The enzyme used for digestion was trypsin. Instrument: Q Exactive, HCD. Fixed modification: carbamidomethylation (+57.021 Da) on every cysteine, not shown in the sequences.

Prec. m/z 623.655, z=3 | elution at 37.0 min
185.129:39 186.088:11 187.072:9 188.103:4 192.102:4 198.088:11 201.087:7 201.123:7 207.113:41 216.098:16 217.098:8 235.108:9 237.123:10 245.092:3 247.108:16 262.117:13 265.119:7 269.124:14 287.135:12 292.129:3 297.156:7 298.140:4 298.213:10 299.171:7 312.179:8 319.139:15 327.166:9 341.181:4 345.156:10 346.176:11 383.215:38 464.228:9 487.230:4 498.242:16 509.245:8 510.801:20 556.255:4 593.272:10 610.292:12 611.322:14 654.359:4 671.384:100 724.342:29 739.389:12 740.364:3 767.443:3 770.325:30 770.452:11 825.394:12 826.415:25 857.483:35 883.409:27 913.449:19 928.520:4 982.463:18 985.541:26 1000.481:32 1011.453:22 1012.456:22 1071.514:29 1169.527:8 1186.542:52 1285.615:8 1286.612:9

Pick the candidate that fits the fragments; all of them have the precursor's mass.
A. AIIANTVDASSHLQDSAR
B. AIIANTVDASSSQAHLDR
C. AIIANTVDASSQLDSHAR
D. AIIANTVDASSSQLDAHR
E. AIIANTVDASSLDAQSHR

The peptide is AIIANTVDASSSQLDAHR (D). Number of matched b and y ions: 8 for A, 10 for B, 9 for C, 13 for D and 9 for E.

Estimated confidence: very strong, 99%
Assignments:
- 1186.542: y11
- 185.129: b2
- 383.215: y3
- 1000.481: y9
- 1071.514: y10
- 826.415: y7
- 913.449: y8
- 982.463: y9-H2O
- 498.242: y4
- 269.124: internal-ANT-H2O
- 611.322: y5
- 287.135: internal-ANT
- 739.389: y6
- 298.213: b3
- 1286.612: y12+i
- 1169.527: y11-NH3
- 312.179: y2
- 1285.615: y12
- 299.171: internal-IAN
Apparently also in the isolation window: FNGASVPASAIGR, 2+, precursor 623.83. Ions: b2 262.117, b3 319.139, y7 671.384, y8 770.452, y9 857.483, y10 928.520, y11 985.541